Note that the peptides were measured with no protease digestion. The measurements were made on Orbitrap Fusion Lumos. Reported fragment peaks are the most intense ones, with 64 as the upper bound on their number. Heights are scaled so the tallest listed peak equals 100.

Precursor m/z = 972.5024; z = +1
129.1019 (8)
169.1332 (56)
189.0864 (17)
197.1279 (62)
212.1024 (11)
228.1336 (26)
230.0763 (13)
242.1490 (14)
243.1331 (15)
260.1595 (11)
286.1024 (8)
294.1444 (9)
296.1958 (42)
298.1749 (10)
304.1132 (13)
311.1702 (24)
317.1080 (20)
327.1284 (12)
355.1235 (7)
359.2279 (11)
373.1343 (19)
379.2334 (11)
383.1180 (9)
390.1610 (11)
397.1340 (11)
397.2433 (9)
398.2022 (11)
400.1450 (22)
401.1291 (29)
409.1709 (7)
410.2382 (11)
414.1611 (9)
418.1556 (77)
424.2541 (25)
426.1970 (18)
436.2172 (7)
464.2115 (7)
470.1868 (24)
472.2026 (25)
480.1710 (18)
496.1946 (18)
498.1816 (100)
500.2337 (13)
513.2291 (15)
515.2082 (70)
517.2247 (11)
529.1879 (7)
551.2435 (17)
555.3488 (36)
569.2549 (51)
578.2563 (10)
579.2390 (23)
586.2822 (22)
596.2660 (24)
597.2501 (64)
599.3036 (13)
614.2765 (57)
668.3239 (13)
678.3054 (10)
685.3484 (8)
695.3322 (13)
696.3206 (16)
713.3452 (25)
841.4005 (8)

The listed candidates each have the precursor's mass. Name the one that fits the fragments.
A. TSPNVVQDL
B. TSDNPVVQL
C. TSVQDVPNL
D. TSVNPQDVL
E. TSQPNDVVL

Answer: B (TSDNPVVQL). Matched b and y ions by option: 2 for A, 10 for B, 3 for C, 3 for D and 2 for E.

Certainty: high, 99%
What each peak is: 169.1332 [internal-PV-CO], 189.0864 [b2+], 197.1279 [internal-PV], 212.1024 [internal-NP], 228.1336 [internal-VQ], 230.0763 [internal-DN], 242.1490 [y2-H2O+], 260.1595 [y2+], 296.1958 [internal-PVV], 304.1132 [b3+], 311.1702 [internal-NPV], 317.1080 [internal-SDN], 327.1284 [internal-DNP], 359.2279 [y3+], 390.1610 [a4+], 400.1450 [b4-H2O+], 401.1291 [b4-NH3+], 410.2382 [internal-NPVV], 414.1611 [internal-SDNP], 418.1556 [b4+], 424.2541 [internal-PVVQ], 426.1970 [internal-DNPV], 498.1816 [b5-NH3+], 515.2082 [b5+], 555.3488 [y5+], 586.2822 [a6+], 596.2660 [b6-H2O+], 597.2501 [b6-NH3+], 614.2765 [b6+], 685.3484 [a7+], 695.3322 [b7-H2O+], 696.3206 [b7-NH3+], 713.3452 [b7+], 841.4005 [b8+]